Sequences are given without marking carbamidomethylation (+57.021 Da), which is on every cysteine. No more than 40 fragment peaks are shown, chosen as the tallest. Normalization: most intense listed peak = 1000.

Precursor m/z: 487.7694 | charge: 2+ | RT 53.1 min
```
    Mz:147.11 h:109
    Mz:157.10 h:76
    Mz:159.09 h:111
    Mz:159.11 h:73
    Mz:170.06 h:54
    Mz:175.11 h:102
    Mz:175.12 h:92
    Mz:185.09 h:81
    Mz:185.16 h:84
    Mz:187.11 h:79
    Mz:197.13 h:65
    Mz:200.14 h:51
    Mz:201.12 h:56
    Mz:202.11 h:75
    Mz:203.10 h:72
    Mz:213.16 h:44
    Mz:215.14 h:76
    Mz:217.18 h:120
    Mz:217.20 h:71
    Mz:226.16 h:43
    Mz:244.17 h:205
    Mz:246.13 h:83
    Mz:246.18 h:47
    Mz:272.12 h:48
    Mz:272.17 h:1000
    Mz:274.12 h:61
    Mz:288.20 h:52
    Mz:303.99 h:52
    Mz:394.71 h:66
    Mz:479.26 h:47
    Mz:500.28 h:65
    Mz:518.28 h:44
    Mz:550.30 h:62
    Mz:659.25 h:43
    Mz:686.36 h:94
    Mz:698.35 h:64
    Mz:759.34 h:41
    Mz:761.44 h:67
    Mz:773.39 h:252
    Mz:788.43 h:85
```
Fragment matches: 147.11: y1 +K, 246.18: y2 +V, 479.26: p-NH3^2, 159.09: immonium W
Possible identities:
- WGAITAEVK | 90%
Calculated monoisotopic mass: 973.5233 Da | Precursor error: +1.0 ppm | Explained intensity: 8%

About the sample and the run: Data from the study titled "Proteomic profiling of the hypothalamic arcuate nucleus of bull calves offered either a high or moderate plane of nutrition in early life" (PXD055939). This one is from Bos taurus. Sample conditions: material: hypothalamic arcuate nucleus. Proteins were proteolysed with trypsin. Which instrument and fragmentation? Q Exactive HF and HCD.